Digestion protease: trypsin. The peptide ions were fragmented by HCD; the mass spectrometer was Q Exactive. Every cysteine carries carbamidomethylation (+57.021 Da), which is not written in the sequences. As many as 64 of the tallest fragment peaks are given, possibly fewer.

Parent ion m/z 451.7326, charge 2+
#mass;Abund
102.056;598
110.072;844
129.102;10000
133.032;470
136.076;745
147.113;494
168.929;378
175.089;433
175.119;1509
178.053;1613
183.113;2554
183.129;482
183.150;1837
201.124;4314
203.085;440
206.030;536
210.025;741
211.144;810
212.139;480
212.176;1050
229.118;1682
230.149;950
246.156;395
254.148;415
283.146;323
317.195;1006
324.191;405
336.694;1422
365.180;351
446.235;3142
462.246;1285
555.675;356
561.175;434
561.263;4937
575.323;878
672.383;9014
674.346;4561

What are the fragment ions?
175.119: y1, 246.156: y2, 317.195: y3, 446.235: y4, 561.263: y5, 674.346: y6, 229.118: b2, 324.191: b3-18, 102.056: a1, 201.124: a2

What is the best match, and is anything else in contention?
EVLDEAAR (confidence 99%)

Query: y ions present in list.
y1, y2, y3, y4, y5 and y6.

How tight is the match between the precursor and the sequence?
The m/z calculates to 451.7325, so the error is +0.2 ppm.

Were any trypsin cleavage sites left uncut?
No.